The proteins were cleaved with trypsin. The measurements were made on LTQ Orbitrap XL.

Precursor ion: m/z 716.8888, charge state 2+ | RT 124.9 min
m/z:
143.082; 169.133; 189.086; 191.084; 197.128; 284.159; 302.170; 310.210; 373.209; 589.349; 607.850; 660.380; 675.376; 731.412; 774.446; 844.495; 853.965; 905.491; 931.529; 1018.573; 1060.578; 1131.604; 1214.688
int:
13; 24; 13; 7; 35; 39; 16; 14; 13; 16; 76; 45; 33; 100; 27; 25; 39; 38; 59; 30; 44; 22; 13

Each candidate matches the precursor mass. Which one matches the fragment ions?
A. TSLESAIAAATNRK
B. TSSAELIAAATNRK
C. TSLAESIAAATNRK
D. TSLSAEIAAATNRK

C fits best. Looking at matched b and y ions, we get 7 for A, 5 for B, 10 for C and 7 for D.

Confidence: 99%
Peak annotations:
589.349,y(5)
660.380,y(6)
731.412,y(7)
844.495,y(8)
931.529,y(9)
1060.578,y(10)
1131.604,y(11)
189.086,b(2)
302.170,b(3)
373.209,b(4)
284.159,b(3)-H2O
143.082,internal AA